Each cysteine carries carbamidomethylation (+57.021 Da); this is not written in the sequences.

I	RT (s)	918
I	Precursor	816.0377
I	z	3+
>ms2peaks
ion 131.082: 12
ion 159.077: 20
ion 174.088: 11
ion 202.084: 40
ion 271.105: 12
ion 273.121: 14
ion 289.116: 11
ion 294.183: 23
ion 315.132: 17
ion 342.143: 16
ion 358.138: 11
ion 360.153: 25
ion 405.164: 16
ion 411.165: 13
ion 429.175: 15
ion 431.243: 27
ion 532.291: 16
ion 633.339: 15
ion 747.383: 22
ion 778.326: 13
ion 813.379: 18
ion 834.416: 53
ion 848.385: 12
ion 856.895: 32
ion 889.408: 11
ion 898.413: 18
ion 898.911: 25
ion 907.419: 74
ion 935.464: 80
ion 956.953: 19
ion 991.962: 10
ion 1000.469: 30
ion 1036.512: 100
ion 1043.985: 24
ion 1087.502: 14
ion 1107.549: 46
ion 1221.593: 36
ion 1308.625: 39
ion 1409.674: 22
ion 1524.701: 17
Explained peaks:
- y2 +FK, 294.183
- y3 +H, 431.243
- y4 +T, 532.291
- y5 +T, 633.339
- y6 +N, 747.383
- y7 +S, 834.416
- y8 +T, 935.464
- y9 +T, 1036.512
- y10 +A, 1107.549
- y11 +N, 1221.593
- y12 +S, 1308.625
- y13 +T, 1409.674
- y14 +D, 1524.701
- y15++ +T, 813.379
- y16++ +S, 856.895
- y17++ +T, 907.419
- y18++ +V, 956.953
- y19++ +S, 1000.469
- y20++ +S, 1043.985
- y21++ +S, 1087.502
- b2 +AS, 159.077
- b3 +N, 273.121
- b4 +S, 360.153
- y16-NH3++, 848.385
- y17-H2O++, 898.413
- y17-NH3++, 898.911
- y19-NH3++, 991.962
- b4-H2O, 342.143
- b5-H2O, 429.175
- a2, 131.082
- int SN-CO, 174.088
- int SN, 202.084
- int SNS-H2O, 271.105
- int SNS, 289.116
- int TSTD, 405.164
Possible peptides:
1) ASNSSSVTSTDTSNATTSNTTHFK - 0.99
Mods: none | Molecular formula: C97H156N30O44 | Calculated mass: 2445.0892 Da | Matched intensity: 94% | Bond coverage: 21 of 23 | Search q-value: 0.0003 | Order not shown by the fragments: A1-S2, F23-K24

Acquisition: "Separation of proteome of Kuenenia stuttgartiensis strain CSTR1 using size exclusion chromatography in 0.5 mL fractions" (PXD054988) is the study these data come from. The sample is from Candidatus Kuenenia stuttgartensis. French press lysis, SEC (Superdex 200, 100 mM ammonium bicarbonate), GAPDH internal standard, DTT/IAA, trypsin digestion, C18 desalting, nano-LC-MS/MS on Orbitrap Fusion, 60 min gradient. Sample details: run type: fraction series; strain: CSTR1; material: cell extract; extract: size exclusion fraction F4 (0.5 mL); fraction: F4. Protein cleavage by trypsin. The spectra come from Orbitrap Fusion, and fragmentation was by HCD.